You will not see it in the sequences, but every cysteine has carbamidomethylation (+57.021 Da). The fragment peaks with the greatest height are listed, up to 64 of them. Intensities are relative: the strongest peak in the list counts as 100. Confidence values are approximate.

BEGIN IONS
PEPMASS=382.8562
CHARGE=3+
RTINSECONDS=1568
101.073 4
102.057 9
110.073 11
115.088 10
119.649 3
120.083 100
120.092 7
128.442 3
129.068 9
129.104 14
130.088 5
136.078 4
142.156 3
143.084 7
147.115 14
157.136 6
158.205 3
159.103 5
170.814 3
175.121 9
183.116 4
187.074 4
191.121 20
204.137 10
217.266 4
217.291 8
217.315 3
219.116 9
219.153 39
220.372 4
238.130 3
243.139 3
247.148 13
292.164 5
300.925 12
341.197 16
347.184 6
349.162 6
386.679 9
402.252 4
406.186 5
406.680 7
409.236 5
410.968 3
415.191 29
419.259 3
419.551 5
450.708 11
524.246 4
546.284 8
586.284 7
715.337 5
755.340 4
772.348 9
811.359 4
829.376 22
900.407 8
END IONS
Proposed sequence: VFAGGENMHGK
Est. probability: 99%
Next best: none in contention
Mods: none | Elemental formula: C49H75N15O15S | Precursor error: +15.7 ppm | Cleavages seen: 9 of 10 | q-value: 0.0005 | Protein: Peptidase T (pepT, A0A1D2LGF3) | Protein's organism: Brochothrix thermosphacta | Measured neutral mass: 1145.547 Da | Termini: one end was not made by the enzyme | Residues whose order the peaks leave open: N7-M8
Fragment annotation: internal AG-CO at 101.073; E immonium at 102.057; H immonium at 110.073; F immonium at 120.083; internal AG at 129.068; y1-H2O at 129.104; y1-NH3 at 130.088; y1 at 147.115; internal GE at 187.074; internal FA-CO at 191.121; y2 at 204.137; internal FA at 219.116; a2 at 219.153; b2 at 247.148; y3 at 341.197; y6-H2O^2 at 349.162; y7^2 at 386.679; y8-H2O^2 at 406.186; y8-NH3^2 at 406.680; y8^2 at 415.191; y9^2 at 450.708; y10^2 at 524.246; y5 at 586.284; y6 at 715.337; y7 at 772.348; y8-H2O at 811.359; y8 at 829.376; y9 at 900.407

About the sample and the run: Sample conditions: material: bacterial cells; medium: meat simulation medium; time: exponential growth phase. Enzyme used for proteolysis: trypsin. Spectra were recorded on Q Exactive HF-X using HCD fragmentation.